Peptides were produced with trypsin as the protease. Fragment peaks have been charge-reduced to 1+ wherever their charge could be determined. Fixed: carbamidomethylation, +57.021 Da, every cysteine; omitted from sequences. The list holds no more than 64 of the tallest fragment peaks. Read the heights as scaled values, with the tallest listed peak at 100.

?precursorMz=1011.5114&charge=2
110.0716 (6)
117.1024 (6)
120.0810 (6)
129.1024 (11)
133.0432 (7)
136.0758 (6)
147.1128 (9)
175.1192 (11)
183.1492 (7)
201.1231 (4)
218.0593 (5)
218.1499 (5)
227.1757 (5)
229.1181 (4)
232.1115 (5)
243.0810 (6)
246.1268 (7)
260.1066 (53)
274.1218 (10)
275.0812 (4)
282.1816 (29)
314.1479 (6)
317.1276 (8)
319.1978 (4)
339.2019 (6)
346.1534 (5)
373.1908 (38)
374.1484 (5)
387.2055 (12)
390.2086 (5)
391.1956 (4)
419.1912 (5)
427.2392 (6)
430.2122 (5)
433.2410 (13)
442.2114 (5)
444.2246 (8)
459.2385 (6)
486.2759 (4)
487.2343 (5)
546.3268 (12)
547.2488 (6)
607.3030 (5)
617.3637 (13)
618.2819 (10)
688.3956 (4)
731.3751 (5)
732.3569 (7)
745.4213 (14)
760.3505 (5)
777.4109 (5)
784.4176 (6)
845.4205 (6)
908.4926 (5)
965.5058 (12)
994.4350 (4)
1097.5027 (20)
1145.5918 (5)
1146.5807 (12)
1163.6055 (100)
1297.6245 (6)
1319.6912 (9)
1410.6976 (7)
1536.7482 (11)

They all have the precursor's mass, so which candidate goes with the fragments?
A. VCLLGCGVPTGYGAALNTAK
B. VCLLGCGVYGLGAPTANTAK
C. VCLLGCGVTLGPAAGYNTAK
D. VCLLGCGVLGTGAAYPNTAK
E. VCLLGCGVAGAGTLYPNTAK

Chosen: A (VCLLGCGVPTGYGAALNTAK). Matches (b and y ions) = 17 for A, 11 for B, 11 for C, 11 for D and 11 for E.

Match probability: 0.99
Interpreted peaks: 129.1024 = y_1-H2O, 133.0432 = imm(C(cam)), 136.0758 = imm(Y), 147.1128 = y_1, 201.1231 = y_2-NH3, 218.0593 = int. GC, 218.1499 = y_2, 227.1757 = int. LL, 232.1115 = a_2, 246.1268 = int. CL-CO, 260.1066 = b_2, 274.1218 = int. CL, 275.0812 = int. GCG, 317.1276 = int. CGV, 319.1978 = y_3, 373.1908 = b_3, 374.1484 = int. GCGV, 387.2055 = int. CLL, 419.1912 = int. PTGY, 433.2410 = y_4, 444.2246 = int. CLLG, 486.2759 = b_4, 546.3268 = y_5, 547.2488 = int. PTGYGA, 617.3637 = y_6, 688.3956 = y_7, 732.3569 = a_7, 745.4213 = y_8, 760.3505 = b_7, 908.4926 = y_9, 965.5058 = y_10, 1145.5918 = y_12-H2O, 1146.5807 = y_12-NH3, 1163.6055 = y_12, 1319.6912 = y_14, 1536.7482 = y_16